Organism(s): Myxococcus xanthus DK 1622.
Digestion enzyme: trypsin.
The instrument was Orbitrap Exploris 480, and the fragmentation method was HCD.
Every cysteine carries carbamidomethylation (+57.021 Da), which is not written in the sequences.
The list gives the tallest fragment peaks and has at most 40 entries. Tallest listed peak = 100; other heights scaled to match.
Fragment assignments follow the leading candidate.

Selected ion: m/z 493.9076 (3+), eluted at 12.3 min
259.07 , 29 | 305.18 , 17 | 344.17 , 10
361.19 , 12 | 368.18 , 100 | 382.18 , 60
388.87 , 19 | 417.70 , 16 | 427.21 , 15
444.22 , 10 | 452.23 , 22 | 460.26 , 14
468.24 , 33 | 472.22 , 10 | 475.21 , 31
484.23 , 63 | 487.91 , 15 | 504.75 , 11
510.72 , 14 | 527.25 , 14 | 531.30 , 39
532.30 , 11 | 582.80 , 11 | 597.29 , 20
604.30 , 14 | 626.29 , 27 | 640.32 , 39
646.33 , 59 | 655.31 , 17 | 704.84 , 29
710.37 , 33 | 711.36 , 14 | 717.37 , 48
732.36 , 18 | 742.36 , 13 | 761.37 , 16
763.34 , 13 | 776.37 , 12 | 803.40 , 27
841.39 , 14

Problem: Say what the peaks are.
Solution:
- y2, 361.19
- y3, 460.26
- y4, 531.30
- y5, 646.33
- y6, 717.37
- y9^2+, 504.75
- y10^2+, 582.80
- y10^3+, 388.87
- y11^2+, 640.32
- y11^3+, 427.21
- y12^2+, 704.84
- b4, 472.22
- b6, 626.29
- b7, 763.34
- b7^2+, 382.18
- b8^2+, 417.70
- b9^2+, 475.21
- b10^2+, 510.72
- y2-17, 344.17
- a4, 444.22
- p-18^3+, 487.91

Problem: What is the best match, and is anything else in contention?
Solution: AEDRPGHADAVWR
Estimated probability: 99%